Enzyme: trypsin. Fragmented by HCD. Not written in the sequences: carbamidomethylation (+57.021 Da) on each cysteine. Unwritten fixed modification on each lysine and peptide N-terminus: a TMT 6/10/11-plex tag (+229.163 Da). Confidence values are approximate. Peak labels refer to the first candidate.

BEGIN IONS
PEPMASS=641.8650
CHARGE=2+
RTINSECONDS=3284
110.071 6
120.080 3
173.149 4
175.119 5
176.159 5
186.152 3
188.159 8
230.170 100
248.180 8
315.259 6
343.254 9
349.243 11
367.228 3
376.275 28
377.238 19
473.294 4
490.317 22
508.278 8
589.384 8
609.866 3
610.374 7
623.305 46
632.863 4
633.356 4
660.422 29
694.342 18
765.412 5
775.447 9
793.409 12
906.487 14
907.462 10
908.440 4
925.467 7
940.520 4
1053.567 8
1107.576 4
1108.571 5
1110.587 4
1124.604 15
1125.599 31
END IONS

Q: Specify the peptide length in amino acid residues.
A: 7 residues.

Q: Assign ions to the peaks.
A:
  230.170 cleaved tag
  623.305 b3
  660.422 y4
  376.275 y1
  490.317 y2
  377.238 b1
  694.342 b4
  906.487 y6
  793.409 b5
  349.243 a1
  775.447 y5
  508.278 b2
  589.384 y3
  765.412 a5
  632.863 p-H2O^2
  473.294 y2-NH3
  633.356 p-NH3^2
  120.080 imm F

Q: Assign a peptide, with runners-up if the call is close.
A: FMDAVNK
Estimated confidence: very high
Lower-ranked matches: none